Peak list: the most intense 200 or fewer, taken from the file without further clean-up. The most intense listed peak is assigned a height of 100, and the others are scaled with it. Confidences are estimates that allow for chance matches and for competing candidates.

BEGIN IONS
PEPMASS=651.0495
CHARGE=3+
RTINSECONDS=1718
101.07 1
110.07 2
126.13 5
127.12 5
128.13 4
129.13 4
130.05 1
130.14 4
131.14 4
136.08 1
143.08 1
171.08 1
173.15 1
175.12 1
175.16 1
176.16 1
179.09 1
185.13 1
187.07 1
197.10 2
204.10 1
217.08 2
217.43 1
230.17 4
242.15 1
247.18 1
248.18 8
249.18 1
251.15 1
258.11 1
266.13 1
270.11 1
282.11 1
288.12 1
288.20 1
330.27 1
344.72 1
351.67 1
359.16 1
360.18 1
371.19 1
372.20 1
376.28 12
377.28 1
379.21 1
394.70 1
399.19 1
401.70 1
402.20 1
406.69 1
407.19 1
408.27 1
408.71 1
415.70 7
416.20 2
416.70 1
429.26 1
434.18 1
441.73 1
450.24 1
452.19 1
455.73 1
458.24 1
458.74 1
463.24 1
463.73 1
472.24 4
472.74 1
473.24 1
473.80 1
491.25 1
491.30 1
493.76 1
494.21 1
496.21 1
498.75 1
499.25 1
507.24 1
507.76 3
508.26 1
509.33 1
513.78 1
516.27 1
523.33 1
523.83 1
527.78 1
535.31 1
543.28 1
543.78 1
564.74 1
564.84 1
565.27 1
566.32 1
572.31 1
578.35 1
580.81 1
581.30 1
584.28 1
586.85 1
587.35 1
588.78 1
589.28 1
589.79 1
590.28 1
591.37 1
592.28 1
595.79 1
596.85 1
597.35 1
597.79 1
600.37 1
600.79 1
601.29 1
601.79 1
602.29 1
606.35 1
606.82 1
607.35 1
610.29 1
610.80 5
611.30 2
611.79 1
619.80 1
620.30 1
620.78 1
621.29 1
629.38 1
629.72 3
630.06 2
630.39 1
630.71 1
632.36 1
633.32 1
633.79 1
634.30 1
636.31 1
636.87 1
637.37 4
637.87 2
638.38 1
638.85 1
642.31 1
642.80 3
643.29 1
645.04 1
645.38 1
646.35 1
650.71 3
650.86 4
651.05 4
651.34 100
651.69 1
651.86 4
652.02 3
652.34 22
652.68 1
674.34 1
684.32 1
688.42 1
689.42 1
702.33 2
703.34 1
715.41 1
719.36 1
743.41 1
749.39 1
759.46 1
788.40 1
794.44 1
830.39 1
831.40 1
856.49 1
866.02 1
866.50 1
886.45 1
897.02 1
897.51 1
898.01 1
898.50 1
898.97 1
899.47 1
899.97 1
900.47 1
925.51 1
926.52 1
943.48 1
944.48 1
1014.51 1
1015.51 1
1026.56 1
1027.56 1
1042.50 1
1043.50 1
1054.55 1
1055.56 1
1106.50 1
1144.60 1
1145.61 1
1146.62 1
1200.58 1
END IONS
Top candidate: (tmt)-K(tmt)VEMVM(ox)APSQK(tmt) (confidence 98%)
Modified residues: a TMT 6/10/11-plex tag on the N-terminus, a TMT 6/10/11-plex tag on K1, oxidation on M6 and a TMT 6/10/11-plex tag on K11
Theoretical neutral mass: 1950.1251 Da
Bonds covered: 8 of 10
Organism: Rattus norvegicus
Observed mass: 1950.127 Da
Peak annotations:
- 376.28: y1
- 591.37: y3
- 688.42: y4
- 344.72: y4 2+
- 759.46: y5
- 633.32: y9 2+
- 408.27: b3 2+
- 473.80: b4 2+
- 523.33: b5 2+
- 596.85: b6 2+
- 632.36: b7 2+
- 674.34: y10-NH3 2+
- 715.41: b9-H2O 2+
- 629.72: p-CH4SO 3+
- 651.05: p 3+
- 101.07: immonium Q
- 230.17: cleaved tag
- 126.13: reporter ion
- 127.12: reporter ion
- 128.13: reporter ion
- 129.13: reporter ion
- 130.14: reporter ion
- 131.14: reporter ion
- 377.28: y1 M+1
- 523.83: b5 2+ M+1
- 597.35: b6 2+ M+1
- 689.42: y4 M+1

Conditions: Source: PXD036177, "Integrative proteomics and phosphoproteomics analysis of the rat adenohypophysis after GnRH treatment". The sample analysed here came from Rattus norvegicus. Conditions of this sample: material: adenohypophysis; multiplexed conditions: negative control and GnRH (gonadorelin) treated. Proteins were cut into peptides with trypsin. Instrument: Q Exactive HF, HCD.